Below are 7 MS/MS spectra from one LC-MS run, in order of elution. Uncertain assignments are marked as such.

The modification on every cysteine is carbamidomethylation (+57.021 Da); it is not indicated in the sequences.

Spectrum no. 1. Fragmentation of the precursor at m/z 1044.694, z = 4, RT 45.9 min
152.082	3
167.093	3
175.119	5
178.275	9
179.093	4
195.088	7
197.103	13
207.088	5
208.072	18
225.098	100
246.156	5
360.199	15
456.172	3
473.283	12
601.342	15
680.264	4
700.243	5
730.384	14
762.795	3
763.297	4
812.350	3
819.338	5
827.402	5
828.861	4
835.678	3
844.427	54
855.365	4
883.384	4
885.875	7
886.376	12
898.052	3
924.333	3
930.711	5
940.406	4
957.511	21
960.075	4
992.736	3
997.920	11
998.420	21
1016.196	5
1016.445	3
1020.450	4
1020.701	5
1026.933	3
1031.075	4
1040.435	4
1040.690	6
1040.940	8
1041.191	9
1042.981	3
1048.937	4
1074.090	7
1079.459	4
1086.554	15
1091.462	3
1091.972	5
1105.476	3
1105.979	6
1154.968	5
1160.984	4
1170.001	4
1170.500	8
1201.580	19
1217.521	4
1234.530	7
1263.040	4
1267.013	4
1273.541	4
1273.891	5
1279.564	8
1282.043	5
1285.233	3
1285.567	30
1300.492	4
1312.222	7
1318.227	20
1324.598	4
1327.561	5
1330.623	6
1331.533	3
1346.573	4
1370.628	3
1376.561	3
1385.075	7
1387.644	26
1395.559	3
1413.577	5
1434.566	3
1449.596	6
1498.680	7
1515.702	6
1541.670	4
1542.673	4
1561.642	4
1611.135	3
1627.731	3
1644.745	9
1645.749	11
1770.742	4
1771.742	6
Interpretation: SHPENDEDREGEELKNN[+0.9840]GES[+79.9663]AIEQGEDEINEQLNAR (confidence 0.85); or none of these (confidence 0.15)
Theoretical neutral mass: 4174.7473 Da
Backbone bonds with an ion: 22 of 35
Protein match: DNA replication licensing factor MCM2 (MCM2, P29469)
Organism: Saccharomyces cerevisiae
Order not shown by the fragments: S1-H2, P3-D6, E7-D8, R9-E13, G18-I22
Matched peaks: 175.119 [y1] | 197.103 [a2] | 207.088 [b2-H2O] | 225.098 [b2] | 246.156 [y2] | 360.199 [y3] | 456.172 [internal-PEND] | 473.283 [y4] | 601.342 [y5] | 680.264 [b6] | 700.243 [internal-PENDED] | 730.384 [y6] | 762.795 [b13++] | 763.297 [b13++ isotope] | 819.338 [b14++] | 827.402 [y7-NH3] | 844.427 [y7] | 883.384 [b15++] | 924.333 [b8] | 940.406 [b16++] | 957.511 [y8] | 997.920 [b17++] | 998.420 [b17++ isotope] | 1040.435 [precursor-NH3++++] | 1040.690 [precursor-NH3++++ isotope] | 1040.940 [precursor-NH3++++ 2nd isotope] | 1041.191 [precursor-NH3++++ 3rd isotope] | 1086.554 [y9] | 1091.462 [y19++] | 1091.972 [y19++ isotope] | 1160.984 [b21-H3PO4++] | 1201.580 [y10] | 1217.521 [b22-H3PO4++] | 1282.043 [b23-H3PO4++] | 1330.623 [y11] | 1370.628 [y12-NH3] | 1387.644 [y12] | 1498.680 [y13-NH3] | 1515.702 [y13] | 1627.731 [y14-NH3] | 1644.745 [y14] | 1645.749 [y14 isotope]

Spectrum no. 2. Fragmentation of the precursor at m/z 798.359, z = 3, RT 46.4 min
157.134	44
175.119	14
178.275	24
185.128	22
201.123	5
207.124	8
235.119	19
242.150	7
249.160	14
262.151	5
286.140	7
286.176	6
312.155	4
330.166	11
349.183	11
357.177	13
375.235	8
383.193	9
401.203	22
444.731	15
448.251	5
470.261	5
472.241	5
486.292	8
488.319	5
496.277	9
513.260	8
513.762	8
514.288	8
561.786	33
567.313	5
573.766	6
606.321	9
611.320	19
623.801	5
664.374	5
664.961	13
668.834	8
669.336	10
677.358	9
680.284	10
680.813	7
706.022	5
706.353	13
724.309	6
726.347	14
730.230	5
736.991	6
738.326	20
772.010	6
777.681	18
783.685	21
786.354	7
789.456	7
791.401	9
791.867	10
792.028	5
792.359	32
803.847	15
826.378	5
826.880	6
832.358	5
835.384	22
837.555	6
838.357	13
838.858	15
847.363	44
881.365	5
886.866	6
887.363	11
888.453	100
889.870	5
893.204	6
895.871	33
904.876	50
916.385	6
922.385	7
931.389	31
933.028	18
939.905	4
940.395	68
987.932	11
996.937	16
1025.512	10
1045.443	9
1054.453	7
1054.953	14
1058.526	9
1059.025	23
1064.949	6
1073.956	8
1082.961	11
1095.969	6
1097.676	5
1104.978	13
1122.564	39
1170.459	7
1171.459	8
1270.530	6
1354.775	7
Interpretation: ALTDLADSMDDVPHPNASAVSSR and an aluminium ion in place of three protons (+23.958 Da), position not fixed by the fragments (confidence 0.90)
Protein match: DNA replication licensing factor MCM3 (MCM3, P24279)
Organism: Saccharomyces cerevisiae
Matched peaks: 157.134 [a2] | 175.119 [y1] | 185.128 [b2] | 207.124 [internal-PH-CO] | 235.119 [internal-PH] | 262.151 [y2] | 286.176 [b3] | 312.155 [internal-DVP] | 330.166 [internal-LTD] | 349.183 [y3] | 383.193 [b4-H2O] | 401.203 [b4] | 444.731 [y9++] | 448.251 [y4] | 486.292 [a5] | 496.277 [b5-H2O] | 513.260 [y10++] | 513.762 [y10++ isotope] | 514.288 [b5] | 561.786 [y11++] | 567.313 [b6-H2O] | 606.321 [y6] | 611.320 [y12++] | 668.834 [y13++] | 669.336 [y13++ isotope] | 677.358 [y7] | 738.326 [y14++] | 791.401 [y8] | 792.359 [precursor-H2O+++] | 803.847 [y15++] | 838.357 [y16-H2O++] | 838.858 [y16-NH3++] | 847.363 [y16++] | 888.453 [y9] | 895.871 [y17-H2O++] | 904.876 [y17++] | 931.389 [y18-H2O++] | 940.395 [y18++] | 987.932 [y19-H2O++] | 996.937 [y19++] | 1025.512 [y10] | 1045.443 [y20-H2O++] | 1054.453 [y20++] | 1054.953 [y20++ isotope] | 1095.969 [y21-H2O++] | 1104.978 [y21++] | 1122.564 [y11]

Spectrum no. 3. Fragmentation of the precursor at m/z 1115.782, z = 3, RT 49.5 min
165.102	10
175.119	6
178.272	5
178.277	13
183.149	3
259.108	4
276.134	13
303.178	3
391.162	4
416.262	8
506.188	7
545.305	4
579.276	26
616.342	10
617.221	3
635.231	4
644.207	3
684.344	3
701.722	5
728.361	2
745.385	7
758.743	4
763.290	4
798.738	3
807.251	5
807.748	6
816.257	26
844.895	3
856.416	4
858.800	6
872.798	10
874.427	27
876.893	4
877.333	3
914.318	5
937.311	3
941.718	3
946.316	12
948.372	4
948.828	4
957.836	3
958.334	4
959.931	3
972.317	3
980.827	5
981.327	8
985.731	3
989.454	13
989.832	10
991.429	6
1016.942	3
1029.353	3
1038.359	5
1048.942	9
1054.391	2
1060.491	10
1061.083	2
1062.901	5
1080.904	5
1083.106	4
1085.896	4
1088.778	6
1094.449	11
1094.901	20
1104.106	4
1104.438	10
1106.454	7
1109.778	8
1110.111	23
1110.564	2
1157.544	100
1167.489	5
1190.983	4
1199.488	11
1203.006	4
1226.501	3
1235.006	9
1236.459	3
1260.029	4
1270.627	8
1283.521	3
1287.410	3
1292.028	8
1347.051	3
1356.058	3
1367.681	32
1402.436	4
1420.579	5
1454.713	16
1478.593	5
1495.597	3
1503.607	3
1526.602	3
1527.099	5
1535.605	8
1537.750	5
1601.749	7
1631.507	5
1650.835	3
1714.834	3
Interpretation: FQDDEQNAGEDDNDIM[+15.9949]SPLPADEEAELQR and a calcium ion in place of two protons (+37.947 Da), position not fixed by the fragments (confidence 0.90)
Protein match: DNA replication licensing factor MCM3 (MCM3, P24279)
Organism: Saccharomyces cerevisiae
Matched peaks: 175.119 [y1] | 259.108 [b2-NH3] | 276.134 [b2] | 303.178 [y2] | 391.162 [b3] | 416.262 [y3] | 506.188 [b4] | 545.305 [y4] | 579.276 [y10++] | 616.342 [y5] | 617.221 [b5-H2O] | 635.231 [b5] | 684.344 [y12++] | 728.361 [y6-NH3] | 745.385 [y6] | 763.290 [b6] | 856.416 [y7-H2O] | 874.427 [y7] | 877.333 [b7] | 948.372 [b8] | 985.731 [y26+++] | 989.454 [y8] | 1060.491 [y9] | 1094.449 [precursor-CH4SO+++] | 1106.454 [y19++] | 1109.778 [precursor-H2O+++] | 1110.111 [precursor-NH3+++] | 1157.544 [y10] | 1167.489 [y21-CH4SO++] | 1190.983 [y21-NH3++] | 1199.488 [y21++] | 1203.006 [y22-CH4SO++] | 1226.501 [y22-NH3++] | 1235.006 [y22++] | 1260.029 [y23-CH4SO++] | 1270.627 [y11] | 1283.521 [y23-NH3++] | 1287.410 [b11] | 1292.028 [y23++] | 1347.051 [y24-H2O++] | 1356.058 [y24++] | 1367.681 [y12] | 1402.436 [b12] | 1420.579 [y25++] | 1454.713 [y13] | 1503.607 [y27-CH4SO++] | 1526.602 [y27-H2O++] | 1527.099 [y27-NH3++] | 1535.605 [y27++] | 1537.750 [y14-CH4SO] | 1601.749 [y14] | 1631.507 [b14] | 1650.835 [y15-CH4SO] | 1714.834 [y15]

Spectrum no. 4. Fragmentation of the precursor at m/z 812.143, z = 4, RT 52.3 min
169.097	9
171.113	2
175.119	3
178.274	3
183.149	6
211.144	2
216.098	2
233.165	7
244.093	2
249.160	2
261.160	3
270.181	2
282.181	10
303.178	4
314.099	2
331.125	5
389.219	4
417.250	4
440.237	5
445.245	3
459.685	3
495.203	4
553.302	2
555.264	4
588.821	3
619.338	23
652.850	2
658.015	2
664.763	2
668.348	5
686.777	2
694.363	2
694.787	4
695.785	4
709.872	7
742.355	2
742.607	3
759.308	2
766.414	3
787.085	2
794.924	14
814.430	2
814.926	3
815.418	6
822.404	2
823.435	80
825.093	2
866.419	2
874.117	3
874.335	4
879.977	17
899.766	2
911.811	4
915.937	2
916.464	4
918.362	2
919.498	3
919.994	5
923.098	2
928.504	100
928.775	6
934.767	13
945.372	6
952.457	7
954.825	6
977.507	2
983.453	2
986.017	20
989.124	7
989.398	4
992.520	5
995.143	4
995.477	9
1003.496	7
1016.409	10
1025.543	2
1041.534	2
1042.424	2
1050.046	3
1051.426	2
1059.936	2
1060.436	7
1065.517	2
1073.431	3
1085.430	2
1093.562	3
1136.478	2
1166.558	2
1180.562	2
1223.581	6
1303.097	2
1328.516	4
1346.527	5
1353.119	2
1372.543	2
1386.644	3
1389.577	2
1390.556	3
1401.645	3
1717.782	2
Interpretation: LFQASTMDAASQDPIGGLNQASGTSLSEIRR and an aluminium ion in place of three protons (+23.958 Da), position not fixed by the fragments (confidence 0.90)
Protein match: Minichromosome maintenance protein 5 (MCM5, P29496)
Organism: Saccharomyces cerevisiae
Matched peaks: 171.113 [internal-IG] | 175.119 [y1] | 183.149 [internal-PI-CO] | 211.144 [internal-PI] | 216.098 [internal-SQ] | 233.165 [a2] | 244.093 [internal-QD] | 261.160 [b2] | 331.125 [internal-SQD] | 389.219 [b3] | 553.302 [y10++] | 588.821 [y11++] | 619.338 [y18+++] | 652.850 [y12++] | 709.872 [y13++] | 766.414 [y14++] | 794.924 [y15++] | 814.430 [y16-H2O++] | 814.926 [y16-NH3++] | 823.435 [y16++] | 879.977 [y17++] | 918.362 [b8] | 919.498 [y18-H2O++] | 919.994 [y18-NH3++] | 928.504 [y18++] | 977.507 [y19-NH3++] | 986.017 [y19++] | 989.398 [b9] | 1041.534 [y20-NH3++] | 1042.424 [b10-H2O] | 1050.046 [y20++] | 1060.436 [b10] | 1093.562 [y21++] | 1372.543 [b13-H2O] | 1390.556 [b13]

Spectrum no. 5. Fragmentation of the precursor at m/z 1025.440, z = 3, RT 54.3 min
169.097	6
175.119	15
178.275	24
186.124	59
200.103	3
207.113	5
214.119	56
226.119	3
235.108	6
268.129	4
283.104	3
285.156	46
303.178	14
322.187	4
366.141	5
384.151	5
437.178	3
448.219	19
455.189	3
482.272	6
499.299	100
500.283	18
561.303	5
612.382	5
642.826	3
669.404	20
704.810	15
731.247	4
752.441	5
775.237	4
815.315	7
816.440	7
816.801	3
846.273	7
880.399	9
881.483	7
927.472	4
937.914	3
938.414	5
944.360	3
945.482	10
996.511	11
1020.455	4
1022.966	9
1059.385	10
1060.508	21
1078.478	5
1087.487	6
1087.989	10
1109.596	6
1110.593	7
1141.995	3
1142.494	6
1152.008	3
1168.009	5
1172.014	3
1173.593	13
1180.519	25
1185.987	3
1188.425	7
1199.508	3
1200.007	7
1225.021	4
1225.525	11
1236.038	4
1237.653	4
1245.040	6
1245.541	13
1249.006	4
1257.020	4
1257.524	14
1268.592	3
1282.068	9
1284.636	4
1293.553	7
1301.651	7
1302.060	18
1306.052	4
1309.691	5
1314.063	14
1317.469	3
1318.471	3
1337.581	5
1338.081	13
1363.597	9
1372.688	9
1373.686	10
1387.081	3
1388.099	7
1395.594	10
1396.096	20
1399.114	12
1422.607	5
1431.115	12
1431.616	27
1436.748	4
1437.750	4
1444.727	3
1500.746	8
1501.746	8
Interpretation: NVAYIDDEDEEQEGAAQLDEM[+15.9949]GLPVQR with an aluminium ion in place of three protons (+23.958 Da); the site is not settled (confidence 0.90)
Protein match: DNA replication licensing factor MCM2 (MCM2, P29469)
Organism: Saccharomyces cerevisiae
Matched peaks: 175.119 [y1] | 186.124 [a2] | 200.103 [internal-AQ] | 207.113 [internal-AY-CO] | 214.119 [b2] | 235.108 [internal-AY] | 268.129 [b3-NH3] | 285.156 [b3] | 303.178 [y2] | 448.219 [b4] | 482.272 [y4-NH3] | 499.299 [y4] | 561.303 [b5] | 612.382 [y5] | 669.404 [y6] | 752.441 [y7-CH4SO] | 816.440 [y7] | 881.483 [y8-CH4SO] | 927.472 [y8-H2O] | 944.360 [b8] | 945.482 [y8] | 996.511 [y9-CH4SO] | 1059.385 [b9] | 1060.508 [y9] | 1109.596 [y10-CH4SO] | 1110.593 [y10-CH4SO isotope] | 1142.494 [y20++] | 1173.593 [y10] | 1188.425 [b10] | 1200.007 [y21++] | 1237.653 [y11-CH4SO] | 1249.006 [y22-NH3++] | 1284.636 [y11-NH3] | 1301.651 [y11] | 1314.063 [y23++] | 1317.469 [b11] | 1318.471 [b11 isotope] | 1372.688 [y12] | 1373.686 [y12 isotope] | 1387.081 [y24-NH3++] | 1395.594 [y24++] | 1396.096 [y24++ isotope] | 1431.115 [y25++] | 1431.616 [y25++ isotope] | 1436.748 [y14-CH4SO] | 1437.750 [y14-CH4SO isotope] | 1500.746 [y14] | 1501.746 [y14 isotope]

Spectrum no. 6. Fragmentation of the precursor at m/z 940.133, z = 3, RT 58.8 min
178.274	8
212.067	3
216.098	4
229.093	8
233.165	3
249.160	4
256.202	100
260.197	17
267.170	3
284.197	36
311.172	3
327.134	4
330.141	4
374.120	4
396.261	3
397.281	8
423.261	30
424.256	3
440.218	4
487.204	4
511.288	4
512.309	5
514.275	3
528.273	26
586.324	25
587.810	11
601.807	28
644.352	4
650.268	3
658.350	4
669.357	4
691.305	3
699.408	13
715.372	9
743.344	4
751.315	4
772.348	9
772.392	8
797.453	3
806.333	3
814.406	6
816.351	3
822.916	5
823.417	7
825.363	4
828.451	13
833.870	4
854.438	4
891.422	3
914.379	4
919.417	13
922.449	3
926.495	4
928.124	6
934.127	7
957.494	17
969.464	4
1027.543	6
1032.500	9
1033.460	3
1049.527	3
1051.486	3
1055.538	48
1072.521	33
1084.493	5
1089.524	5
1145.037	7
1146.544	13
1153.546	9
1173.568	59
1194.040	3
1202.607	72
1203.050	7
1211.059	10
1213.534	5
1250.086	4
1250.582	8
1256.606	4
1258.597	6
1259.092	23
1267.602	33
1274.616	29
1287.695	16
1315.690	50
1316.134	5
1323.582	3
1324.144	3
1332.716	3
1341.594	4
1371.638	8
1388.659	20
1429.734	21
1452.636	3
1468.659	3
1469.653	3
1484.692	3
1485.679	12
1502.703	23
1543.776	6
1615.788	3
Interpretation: K[+42.0106]ILDEREEFINNTTDEELYYIK selected as M+1 (confidence 0.85); or [+42.0106]-KILDEREEFINNTTDEELYYIK selected as M+1 (confidence 0.10)
Theoretical neutral mass: 2816.3756 Da
Backbone bonds with an ion: 19 of 21
Protein match: DNA replication licensing factor MCM4 (MCM4, P30665)
Organism: Saccharomyces cerevisiae
Order not shown by the fragments: E5-R6, I21-K22
Matched peaks, assuming the first: 216.098 [internal-NT] | 229.093 [internal-NN] | 256.202 [a2] | 260.197 [y2] | 267.170 [b2-NH3] | 284.197 [b2] | 327.134 [internal-YY] | 330.141 [internal-NNT] | 374.120 [internal-DEE] | 397.281 [b3] | 423.261 [y3] | 440.218 [internal-LYY] | 487.204 [internal-DEEL] | 512.309 [b4] | 528.273 [b8++] | 586.324 [y4] | 601.807 [b9++] | 658.350 [b10++] | 699.408 [y5] | 715.372 [b11++] | 743.344 [y12-NH3++] | 772.392 [b12++] | 797.453 [b6] | 814.406 [b13-NH3++] | 822.916 [b13++] | 823.417 [b13++ isotope] | 828.451 [y6] | 926.495 [b7] | 934.127 [precursor-NH3+++] | 957.494 [y7] | 1027.543 [a8] | 1051.486 [b17-NH3++] | 1055.538 [b8] | 1072.521 [y8] | 1145.037 [y18-NH3++] | 1153.546 [y18++] | 1173.568 [y9] | 1202.607 [b9] | 1211.059 [y19++] | 1256.606 [y10-H2O] | 1258.597 [y20-H2O++] | 1259.092 [y20-NH3++] | 1267.602 [y20++] | 1274.616 [y10] | 1287.695 [a10] | 1315.690 [b10] | 1324.144 [y21++] | 1371.638 [y11-NH3] | 1388.659 [y11] | 1429.734 [b11] | 1484.692 [y12-H2O] | 1485.679 [y12-NH3] | 1502.703 [y12] | 1543.776 [b12] | 1615.788 [y13]

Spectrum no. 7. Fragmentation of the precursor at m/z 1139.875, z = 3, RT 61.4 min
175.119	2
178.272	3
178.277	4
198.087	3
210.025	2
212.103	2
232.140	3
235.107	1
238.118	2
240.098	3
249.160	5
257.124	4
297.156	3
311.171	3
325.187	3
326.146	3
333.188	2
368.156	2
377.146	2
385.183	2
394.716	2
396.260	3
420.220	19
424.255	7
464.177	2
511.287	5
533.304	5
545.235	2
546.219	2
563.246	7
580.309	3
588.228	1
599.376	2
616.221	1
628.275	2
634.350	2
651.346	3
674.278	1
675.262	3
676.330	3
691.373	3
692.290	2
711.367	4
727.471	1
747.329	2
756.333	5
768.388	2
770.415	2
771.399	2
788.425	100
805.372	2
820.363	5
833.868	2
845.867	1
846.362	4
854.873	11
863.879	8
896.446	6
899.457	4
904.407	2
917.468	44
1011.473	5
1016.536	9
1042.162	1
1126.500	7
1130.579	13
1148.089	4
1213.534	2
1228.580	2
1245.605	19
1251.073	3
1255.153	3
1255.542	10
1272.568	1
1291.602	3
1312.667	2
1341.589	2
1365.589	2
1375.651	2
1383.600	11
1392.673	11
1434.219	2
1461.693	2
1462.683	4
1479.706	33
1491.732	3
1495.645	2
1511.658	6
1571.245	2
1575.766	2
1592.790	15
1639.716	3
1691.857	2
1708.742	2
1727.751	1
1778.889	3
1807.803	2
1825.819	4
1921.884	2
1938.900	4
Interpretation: unidentified

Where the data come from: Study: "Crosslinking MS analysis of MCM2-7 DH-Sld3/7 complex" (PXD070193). Material from Saccharomyces cerevisiae was analysed. Experimental condition: run type: fraction series; material: purified MCM2-7 double hexamer-Sld3/Sld7 protein complex; treatment: BS3 crosslinking; dose: 5 mM BS3; extract: tryptic peptides, size exclusion enriched crosslinked peptides; fraction: SEC fraction 7. The digestion used trypsin. Data acquired on Orbitrap Fusion Lumos.